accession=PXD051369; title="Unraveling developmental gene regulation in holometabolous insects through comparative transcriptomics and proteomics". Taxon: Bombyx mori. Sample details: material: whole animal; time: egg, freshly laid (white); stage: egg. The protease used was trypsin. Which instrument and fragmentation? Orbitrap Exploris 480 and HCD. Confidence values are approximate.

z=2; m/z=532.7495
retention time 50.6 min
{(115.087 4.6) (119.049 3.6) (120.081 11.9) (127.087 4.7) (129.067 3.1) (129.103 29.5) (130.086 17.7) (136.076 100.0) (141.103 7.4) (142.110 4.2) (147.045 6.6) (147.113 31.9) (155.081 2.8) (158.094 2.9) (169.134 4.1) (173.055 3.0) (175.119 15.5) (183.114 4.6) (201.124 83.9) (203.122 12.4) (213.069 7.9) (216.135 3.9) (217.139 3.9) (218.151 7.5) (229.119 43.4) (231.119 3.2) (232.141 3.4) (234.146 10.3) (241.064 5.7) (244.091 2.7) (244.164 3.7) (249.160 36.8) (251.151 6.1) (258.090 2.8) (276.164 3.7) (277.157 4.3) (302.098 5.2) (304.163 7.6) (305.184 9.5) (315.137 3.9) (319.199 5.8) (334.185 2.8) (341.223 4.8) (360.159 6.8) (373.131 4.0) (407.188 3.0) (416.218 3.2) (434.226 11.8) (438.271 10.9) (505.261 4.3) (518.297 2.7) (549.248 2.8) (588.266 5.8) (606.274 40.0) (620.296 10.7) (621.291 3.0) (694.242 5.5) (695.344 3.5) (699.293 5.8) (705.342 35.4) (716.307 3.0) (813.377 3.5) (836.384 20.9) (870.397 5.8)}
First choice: DLMVGDEASK 99%
Modified residues: none
Calculated monoisotopic mass: 1063.4856 Da
Explained intensity: 52%
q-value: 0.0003
Precursor neutral mass: 1063.484 Da
Matched peaks: 201.12: a2, 229.12: b2, 606.27: y6, 705.34: y7, 147.11: y1, 129.10: y1-H2O, 836.38: y8, 130.09: y1-NH3, 203.12: internal-MV-CO, 434.23: y4, 234.15: y2, 305.18: y3, 360.16: b3, 588.27: y6-H2O, 302.10: internal-GDE, 216.14: y2-H2O, 231.12: internal-MV, 416.22: y4-H2O, 173.06: internal-GD, 549.25: y5